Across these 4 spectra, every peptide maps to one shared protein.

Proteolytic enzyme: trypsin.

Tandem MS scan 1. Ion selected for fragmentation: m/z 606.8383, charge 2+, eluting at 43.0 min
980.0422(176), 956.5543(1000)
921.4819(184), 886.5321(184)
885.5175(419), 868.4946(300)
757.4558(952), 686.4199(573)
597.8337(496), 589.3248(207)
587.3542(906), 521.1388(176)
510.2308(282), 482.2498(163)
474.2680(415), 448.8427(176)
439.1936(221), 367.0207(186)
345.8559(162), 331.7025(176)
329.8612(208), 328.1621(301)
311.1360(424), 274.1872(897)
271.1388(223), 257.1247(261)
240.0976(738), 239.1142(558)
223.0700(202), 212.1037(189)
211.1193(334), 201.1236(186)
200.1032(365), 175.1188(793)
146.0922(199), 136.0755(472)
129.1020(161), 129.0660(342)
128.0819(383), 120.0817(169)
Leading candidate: QQAQAVIAEVR, confident
Assigned peaks:
ion	m/z
y9	956.55
y7	757.46
y5	587.35
y2	274.19
y1	175.12
b2-17	240.10
y6	686.42
b2-18	239.11
precursor-18^2	597.83
b3-17	311.14
y8	885.52
y4	474.27
int(QA)	200.10
b3	328.16
y8-17	868.49
b5-17	510.23
b2	257.12
int(AQA)	271.14
b4-17	439.19
b9-18	921.48

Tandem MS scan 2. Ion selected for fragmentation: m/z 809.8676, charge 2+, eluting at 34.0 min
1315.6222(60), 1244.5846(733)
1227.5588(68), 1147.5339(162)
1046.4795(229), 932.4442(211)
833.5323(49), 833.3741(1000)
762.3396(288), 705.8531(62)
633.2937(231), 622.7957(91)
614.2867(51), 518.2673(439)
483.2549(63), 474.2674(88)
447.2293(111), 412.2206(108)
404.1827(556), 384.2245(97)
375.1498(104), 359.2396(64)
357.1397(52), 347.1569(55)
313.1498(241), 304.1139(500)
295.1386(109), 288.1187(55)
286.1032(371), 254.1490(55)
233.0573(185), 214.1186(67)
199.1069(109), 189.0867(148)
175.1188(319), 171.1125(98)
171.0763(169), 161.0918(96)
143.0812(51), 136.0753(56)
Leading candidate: STDAPTNVAEDAGGSAR, confident
Assigned peaks:
ion	m/z
y9	833.37
y13	1244.58
b3	304.11
y6	518.27
b3-18	286.10
y1	175.12
y8	762.34
int(PTN)	313.15
y7	633.29
y11	1046.48
y10	932.44
b2-18	171.08
y12	1147.53
b2	189.09
y5	447.23
int(PTN-18)	295.14
int(PT)	199.11
int(PTNV)	412.22
b4	375.15
int(VA)	171.11
a2	161.09
y13^2	622.80
y13-17	1227.56
int(NV)	214.12
int(PTNVA)	483.25
y14	1315.62
int(TDA)	288.12
a4	347.16
b4-18	357.14
y13-17^2	614.29

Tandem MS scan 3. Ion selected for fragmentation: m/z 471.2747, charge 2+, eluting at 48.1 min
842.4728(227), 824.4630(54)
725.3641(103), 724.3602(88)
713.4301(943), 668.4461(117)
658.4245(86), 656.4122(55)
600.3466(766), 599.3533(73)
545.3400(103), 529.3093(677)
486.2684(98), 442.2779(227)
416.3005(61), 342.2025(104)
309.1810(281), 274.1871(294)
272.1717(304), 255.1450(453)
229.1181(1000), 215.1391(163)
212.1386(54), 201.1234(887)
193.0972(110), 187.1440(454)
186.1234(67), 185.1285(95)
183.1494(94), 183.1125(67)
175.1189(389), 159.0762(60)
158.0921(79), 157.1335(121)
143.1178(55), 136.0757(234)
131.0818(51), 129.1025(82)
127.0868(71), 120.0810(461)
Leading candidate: VELASGLPR, confident
Assigned peaks:
ion	m/z
b2	229.12
y7	713.43
a2	201.12
y6	600.35
y5	529.31
y2-17	255.15
y1	175.12
y2	272.17
y8	842.47
y4	442.28
int(LA-28)	157.13
b3	342.20
int(LA)	185.13
y1-17	158.09
int(AS)	159.08
y8-18	824.46
int(AS-28)	131.08

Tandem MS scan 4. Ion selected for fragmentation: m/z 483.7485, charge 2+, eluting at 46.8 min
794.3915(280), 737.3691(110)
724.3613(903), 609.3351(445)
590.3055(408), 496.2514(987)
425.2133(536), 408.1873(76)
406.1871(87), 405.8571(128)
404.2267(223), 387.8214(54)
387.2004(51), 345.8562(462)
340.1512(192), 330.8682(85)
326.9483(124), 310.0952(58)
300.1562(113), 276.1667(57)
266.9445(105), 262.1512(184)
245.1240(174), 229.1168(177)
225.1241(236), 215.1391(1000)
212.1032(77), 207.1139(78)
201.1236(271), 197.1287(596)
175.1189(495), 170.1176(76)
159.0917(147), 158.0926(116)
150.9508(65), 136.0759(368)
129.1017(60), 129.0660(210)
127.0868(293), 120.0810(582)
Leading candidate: EIDLAYSR, confident
Assigned peaks:
ion	m/z
a2	215.14
y4	496.25
y6	724.36
y3	425.21
y1	175.12
y5	609.34
immonium Y	136.08
int(ID-28)	201.12
b2-18	225.12
b3-18	340.15
y2	262.15
int(ID)	229.12
y2-17	245.12
y1-17	158.09
int(DLA)	300.16
y3-17	408.19

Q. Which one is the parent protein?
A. ubiquitinyl hydrolase 1 (PTSG_12872, F2UMB7, Salpingoeca rosetta).